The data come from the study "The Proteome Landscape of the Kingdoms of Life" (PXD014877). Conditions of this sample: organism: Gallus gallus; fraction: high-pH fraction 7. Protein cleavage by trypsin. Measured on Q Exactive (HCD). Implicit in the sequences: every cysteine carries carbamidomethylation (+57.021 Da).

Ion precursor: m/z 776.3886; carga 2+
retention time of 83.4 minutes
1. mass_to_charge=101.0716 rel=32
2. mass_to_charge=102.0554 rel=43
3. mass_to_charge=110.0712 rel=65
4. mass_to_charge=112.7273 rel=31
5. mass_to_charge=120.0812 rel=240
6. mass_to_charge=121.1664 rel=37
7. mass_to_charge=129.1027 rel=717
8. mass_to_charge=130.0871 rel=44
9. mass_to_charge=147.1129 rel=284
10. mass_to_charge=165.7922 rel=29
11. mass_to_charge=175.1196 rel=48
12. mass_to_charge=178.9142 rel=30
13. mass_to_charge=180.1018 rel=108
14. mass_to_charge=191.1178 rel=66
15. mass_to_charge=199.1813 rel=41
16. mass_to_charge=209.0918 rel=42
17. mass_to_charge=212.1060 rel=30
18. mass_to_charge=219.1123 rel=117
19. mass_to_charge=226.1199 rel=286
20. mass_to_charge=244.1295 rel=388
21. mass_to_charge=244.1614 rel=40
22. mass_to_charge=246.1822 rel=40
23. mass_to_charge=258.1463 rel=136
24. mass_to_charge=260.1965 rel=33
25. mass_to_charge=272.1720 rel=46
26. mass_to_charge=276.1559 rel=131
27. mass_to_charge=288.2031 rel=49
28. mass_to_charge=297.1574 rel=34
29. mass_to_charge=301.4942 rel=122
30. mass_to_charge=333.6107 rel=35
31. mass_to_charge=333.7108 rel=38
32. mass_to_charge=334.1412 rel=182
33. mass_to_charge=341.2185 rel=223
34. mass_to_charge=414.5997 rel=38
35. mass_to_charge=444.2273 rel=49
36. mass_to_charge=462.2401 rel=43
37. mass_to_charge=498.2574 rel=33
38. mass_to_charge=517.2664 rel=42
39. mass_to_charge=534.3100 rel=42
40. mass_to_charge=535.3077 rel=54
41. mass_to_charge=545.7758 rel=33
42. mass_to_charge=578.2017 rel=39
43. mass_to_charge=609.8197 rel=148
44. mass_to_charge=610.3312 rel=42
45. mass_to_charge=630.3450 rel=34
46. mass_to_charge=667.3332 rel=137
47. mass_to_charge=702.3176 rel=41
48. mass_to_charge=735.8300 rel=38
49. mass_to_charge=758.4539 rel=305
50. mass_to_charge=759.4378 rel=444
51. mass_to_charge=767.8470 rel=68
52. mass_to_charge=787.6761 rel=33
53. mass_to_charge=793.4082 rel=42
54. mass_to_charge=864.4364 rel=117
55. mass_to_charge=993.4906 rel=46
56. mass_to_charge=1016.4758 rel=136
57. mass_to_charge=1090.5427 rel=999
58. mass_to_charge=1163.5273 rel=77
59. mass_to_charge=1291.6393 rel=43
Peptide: FADKPEAGAEFIEK (99%)
Formula: C71H106N16O23
Monoisotopic mass: 1550.7617 Da
Error: +0.6 ppm
Share of listed intensity explained: 60%
Bonds covered: 10 of 13
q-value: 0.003
Source protein: Hydroxyacyl-coenzyme A dehydrogenase, mitochondrial (HADH, A0A8V0XIM8)
Residues: 150-163
Neutral mass: 1550.763 Da
Assignments: E immonium = 102.0554, F immonium = 120.0812, y1-H2O+ = 129.1027, y1-NH3+ = 130.0871, y1+ = 147.1129, a2+ = 191.1178, b2+ = 219.1123, internal-DK = 244.1295, y2-H2O+ = 258.1463, y2+ = 276.1559, b3+ = 334.1412, b4-H2O+ = 444.2273, b4+ = 462.2401, y10++ = 545.7758, y11++ = 609.8197, y12++ = 667.3332, y7+ = 793.4082, y8+ = 864.4364, y9+ = 993.4906, b10+ = 1016.4758, y10+ = 1090.5427, b11+ = 1163.5273